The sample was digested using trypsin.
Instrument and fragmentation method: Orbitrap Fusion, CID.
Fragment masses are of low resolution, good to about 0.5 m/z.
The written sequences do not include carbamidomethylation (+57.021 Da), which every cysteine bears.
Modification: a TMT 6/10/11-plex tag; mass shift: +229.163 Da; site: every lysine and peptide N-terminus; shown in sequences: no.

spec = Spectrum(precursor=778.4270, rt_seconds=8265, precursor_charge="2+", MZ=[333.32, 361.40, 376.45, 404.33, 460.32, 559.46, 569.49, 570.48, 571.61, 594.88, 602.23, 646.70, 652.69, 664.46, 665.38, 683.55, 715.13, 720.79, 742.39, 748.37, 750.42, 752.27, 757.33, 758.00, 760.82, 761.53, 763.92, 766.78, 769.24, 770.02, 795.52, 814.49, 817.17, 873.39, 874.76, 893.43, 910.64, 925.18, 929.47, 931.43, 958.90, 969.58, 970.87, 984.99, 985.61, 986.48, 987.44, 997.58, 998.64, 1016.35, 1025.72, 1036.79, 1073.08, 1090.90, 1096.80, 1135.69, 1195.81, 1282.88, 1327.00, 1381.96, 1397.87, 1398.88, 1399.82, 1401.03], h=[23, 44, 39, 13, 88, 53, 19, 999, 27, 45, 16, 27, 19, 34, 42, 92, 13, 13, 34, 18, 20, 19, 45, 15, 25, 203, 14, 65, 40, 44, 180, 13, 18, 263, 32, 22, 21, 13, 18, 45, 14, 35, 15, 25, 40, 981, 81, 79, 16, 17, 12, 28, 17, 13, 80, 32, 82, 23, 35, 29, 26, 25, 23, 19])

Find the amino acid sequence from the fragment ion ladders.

Taking the precursor at m/z 778.4270 with its charge of 2+, we get a neutral mass of 1554.839 Da.

Reading from the C-terminal end, the y series starts at water plus a proton (19.018):
y? 795.52: +776.50 = an unread stretch
y? 910.64: +115.12 = D
y? 997.58: +86.94 = S
y? 1096.80: +99.22 = V
y? 1195.81: +99.01 = V
Beyond the last y ion, up to the whole peptide (MH+): 360.04 = M with the terminal +229.16

b-ion series, N-terminus onward, starting at 1.007 (a proton):
b1 361.40: +360.39 = M with the terminal +229.16
b2 460.32: +98.92 = V
b3 559.46: +99.14 = V
b5 761.53: +202.07 = perhaps A + M, or D + S, or T + T (order unknown)
b7 1036.79: +275.26 = perhaps C(+57.02) + D, or F + Q, or M(+15.99) + Q (order unknown)
b8 1135.69: +98.90 = V
b9 1282.88: +147.19 = F
b10 1381.96: +99.08 = V
Final b -> MH+ less water: 155.88 = R

These steps get as far as MVVSD[275.26 Da]VFVR, leaving the gaps open.

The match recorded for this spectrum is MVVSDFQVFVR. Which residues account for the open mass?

Gap 275.26 -> FQ (275.127)
Whole peptide: calculated 1554.843 Da, measured 1554.839.

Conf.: 99%
Fragment ions: 333.32 (a1), 361.40 (b1), 460.32 (b2), 559.46 (b3), 761.53 (b5), 795.52 (y6), 910.64 (y7), 997.58 (y8), 998.64 (y8+i), 1036.79 (b7), 1096.80 (y9), 1135.69 (b8), 1195.81 (y10), 1282.88 (b9), 1381.96 (b10)